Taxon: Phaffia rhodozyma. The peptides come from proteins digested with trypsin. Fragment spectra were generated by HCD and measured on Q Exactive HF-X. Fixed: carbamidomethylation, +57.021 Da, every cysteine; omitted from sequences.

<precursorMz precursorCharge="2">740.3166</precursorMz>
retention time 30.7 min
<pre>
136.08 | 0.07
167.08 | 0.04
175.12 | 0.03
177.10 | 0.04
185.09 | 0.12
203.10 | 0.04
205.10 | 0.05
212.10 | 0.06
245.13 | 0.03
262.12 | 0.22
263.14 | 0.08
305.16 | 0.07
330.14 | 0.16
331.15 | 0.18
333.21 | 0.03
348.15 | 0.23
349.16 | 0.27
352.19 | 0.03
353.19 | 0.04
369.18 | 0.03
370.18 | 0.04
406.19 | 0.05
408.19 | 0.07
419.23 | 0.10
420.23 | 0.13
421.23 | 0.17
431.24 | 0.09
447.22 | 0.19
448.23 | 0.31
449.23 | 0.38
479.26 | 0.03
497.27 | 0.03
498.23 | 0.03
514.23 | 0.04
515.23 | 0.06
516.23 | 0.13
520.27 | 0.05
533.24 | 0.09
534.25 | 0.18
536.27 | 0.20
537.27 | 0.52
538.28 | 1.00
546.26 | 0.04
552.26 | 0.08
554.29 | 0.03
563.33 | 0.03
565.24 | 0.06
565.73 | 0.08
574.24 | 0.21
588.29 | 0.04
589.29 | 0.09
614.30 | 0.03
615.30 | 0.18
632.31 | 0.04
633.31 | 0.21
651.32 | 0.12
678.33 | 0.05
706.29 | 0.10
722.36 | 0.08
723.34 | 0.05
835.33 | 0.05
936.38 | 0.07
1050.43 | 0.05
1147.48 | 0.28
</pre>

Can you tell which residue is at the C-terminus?
R = arginine.

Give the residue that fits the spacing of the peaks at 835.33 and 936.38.
A residue mass of 101.05, that of threonine (T), matches the observed gap of 101.05.

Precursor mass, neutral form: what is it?
Using (m/z − 1.00728) × 2, the mass is 1478.619 Da.

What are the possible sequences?
GFGAPNTEGQDCAR, probability 95%

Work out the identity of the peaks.
175.12 [y_1]; 177.10 [a_2]; 205.10 [b_2]; 262.12 [b_3]; 406.19 [y_3]; 565.24 [y_10-H2O 2+]; 565.73 [y_10-NH3 2+]; 574.24 [y_10 2+]; 706.29 [y_6]; 835.33 [y_7]; 936.38 [y_8]; 1050.43 [y_9]; 1147.48 [y_10]

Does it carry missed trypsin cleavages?
No.

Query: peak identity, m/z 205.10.
Identity of m/z 205.10: b_2 - the first 2 residues (GF), charge 1+.

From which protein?
Phosphotransferase (A0A0F7SS58), residues 194 to 207.